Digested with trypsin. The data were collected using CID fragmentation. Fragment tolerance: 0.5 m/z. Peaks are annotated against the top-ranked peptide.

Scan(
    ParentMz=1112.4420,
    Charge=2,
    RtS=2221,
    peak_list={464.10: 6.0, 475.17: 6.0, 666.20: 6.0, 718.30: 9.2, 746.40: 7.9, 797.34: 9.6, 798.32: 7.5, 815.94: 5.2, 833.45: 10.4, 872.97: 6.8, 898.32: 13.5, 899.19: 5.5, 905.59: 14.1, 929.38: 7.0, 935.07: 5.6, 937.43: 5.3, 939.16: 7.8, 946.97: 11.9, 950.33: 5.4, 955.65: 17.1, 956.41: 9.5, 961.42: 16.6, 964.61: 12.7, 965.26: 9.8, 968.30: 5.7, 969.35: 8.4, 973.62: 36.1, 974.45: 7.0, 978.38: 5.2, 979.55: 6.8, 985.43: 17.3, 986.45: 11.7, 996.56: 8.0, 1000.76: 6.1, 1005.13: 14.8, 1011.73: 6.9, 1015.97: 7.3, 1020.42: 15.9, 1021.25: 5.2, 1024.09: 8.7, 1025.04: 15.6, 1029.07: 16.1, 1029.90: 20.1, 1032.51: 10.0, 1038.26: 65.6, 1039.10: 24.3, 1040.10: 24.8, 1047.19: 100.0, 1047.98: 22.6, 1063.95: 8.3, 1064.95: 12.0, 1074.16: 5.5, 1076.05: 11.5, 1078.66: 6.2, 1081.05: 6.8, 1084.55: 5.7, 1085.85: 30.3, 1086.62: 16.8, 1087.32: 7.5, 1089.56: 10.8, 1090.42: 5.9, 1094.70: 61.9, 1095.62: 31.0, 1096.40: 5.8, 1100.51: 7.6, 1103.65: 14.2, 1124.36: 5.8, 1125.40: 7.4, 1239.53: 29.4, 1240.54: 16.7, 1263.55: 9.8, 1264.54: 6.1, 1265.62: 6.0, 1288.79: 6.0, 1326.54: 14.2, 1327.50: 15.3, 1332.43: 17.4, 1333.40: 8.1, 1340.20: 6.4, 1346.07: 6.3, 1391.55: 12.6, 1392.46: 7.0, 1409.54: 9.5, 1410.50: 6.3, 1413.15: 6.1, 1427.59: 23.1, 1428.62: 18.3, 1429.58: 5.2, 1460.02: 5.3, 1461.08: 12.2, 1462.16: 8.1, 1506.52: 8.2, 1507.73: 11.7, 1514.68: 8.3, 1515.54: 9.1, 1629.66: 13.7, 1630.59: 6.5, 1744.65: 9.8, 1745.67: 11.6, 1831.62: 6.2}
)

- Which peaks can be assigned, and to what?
  797.34  y7
898.32  y8
985.43  y9
1100.51  y10
1263.55  y11
1391.55  y12
1506.52  y13
1005.13  y18++
475.17  b5
718.30  b7
833.45  b8
961.42  b9
1124.36  b10
1239.53  b11
1326.54  b12
1427.59  b13
1514.68  b14
1629.66  b15
1744.65  b16
1831.62  b17
973.62  b18++
1047.19  b19++
1409.54  b13-H2O
1103.65  prec-H2O++
899.19  y8 13C
986.45  y9 13C
1240.54  b11 13C
1264.54  y11 13C
1392.46  y12 13C
1428.62  b13 13C
1515.54  b14 13C
1630.59  b15 13C
1745.67  b16 13C

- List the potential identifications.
  TNSGDQDDKYDSTSDDSNFL (0.99)

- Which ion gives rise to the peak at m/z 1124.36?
  Peak at m/z 1124.36, assigned b10: the first 10 residues (TNSGDQDDKY), charge 1+.

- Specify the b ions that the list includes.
  b5, b7, b8, b9, b10, b11, b12, b13, b14, b15, b16, b17, b18 and b19.

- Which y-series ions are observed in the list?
  y7, y8, y9, y10, y11, y12, y13 and y18.